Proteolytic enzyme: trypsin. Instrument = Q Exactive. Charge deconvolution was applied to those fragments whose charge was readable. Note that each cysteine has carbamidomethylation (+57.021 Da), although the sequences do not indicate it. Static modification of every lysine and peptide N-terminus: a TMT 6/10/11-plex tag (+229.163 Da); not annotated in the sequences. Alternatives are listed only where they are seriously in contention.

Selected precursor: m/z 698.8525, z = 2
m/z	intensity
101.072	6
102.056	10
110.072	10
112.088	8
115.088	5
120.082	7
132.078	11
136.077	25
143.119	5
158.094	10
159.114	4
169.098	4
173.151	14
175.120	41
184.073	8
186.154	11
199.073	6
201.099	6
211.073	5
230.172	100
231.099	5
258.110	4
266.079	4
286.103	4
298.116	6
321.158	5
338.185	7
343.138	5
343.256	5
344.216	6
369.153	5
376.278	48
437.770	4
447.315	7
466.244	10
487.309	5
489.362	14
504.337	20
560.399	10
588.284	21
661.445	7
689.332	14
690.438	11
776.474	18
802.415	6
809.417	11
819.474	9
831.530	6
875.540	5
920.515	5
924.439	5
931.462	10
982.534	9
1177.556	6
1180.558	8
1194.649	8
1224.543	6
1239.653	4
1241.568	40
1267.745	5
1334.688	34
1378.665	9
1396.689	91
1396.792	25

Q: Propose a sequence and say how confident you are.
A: NEDTIEQYR
Confidence: high
Other candidates: nothing close

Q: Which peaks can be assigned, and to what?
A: 230.172 [intact tag], 1396.689 [precursor], 175.120 [y1], 136.077 [imm. Y], 588.284 [b3], 689.332 [b4], 809.417 [y6], 931.462 [b6], 466.244 [y3], 158.094 [y1-NH3], 102.056 [imm. E], 112.088 [imm. R-NH3], 338.185 [y2], 344.216 [b1], 802.415 [b5], 101.072 [imm. Q], 321.158 [y2-NH3], 924.439 [y7]

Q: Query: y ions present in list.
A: y1, y2, y3, y6 and y7.

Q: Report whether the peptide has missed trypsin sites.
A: There are none.